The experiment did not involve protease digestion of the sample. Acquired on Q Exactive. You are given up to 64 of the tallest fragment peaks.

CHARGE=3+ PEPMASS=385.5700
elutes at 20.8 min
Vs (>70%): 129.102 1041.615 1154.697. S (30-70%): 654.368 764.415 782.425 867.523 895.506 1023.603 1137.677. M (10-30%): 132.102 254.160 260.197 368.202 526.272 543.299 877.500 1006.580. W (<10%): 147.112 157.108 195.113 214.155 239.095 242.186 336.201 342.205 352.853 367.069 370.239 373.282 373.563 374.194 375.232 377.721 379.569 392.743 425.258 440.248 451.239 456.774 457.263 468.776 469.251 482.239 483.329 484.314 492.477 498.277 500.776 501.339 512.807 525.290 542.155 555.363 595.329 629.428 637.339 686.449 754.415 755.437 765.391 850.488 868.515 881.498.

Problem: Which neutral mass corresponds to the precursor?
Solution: M = (m/z − 1.00728) × 3 = 1153.688 Da.

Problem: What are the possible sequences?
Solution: RPNTGKQLKL
ID confidence: 0.99
Alternative assignments: n/a

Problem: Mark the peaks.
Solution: 132.102 y1, 260.197 y2, 373.282 y3, 501.339 y4, 629.428 y5, 686.449 y6, 254.160 b2, 368.202 b3, 469.251 b4, 526.272 b5, 654.368 b6, 782.425 b7, 895.506 b8, 1023.603 b9, 242.186 y2-H2O, 483.329 y4-H2O, 484.314 y4-NH3, 451.239 b4-H2O, 637.339 b6-NH3, 764.415 b7-H2O, 765.391 b7-NH3, 877.500 b8-H2O, 1006.580 b9-NH3, 498.277 a5, 379.569 precursor-H2O^3, 1154.697 precursor

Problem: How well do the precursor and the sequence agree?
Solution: The m/z calculates to 385.5717, so the error is -4.3 ppm.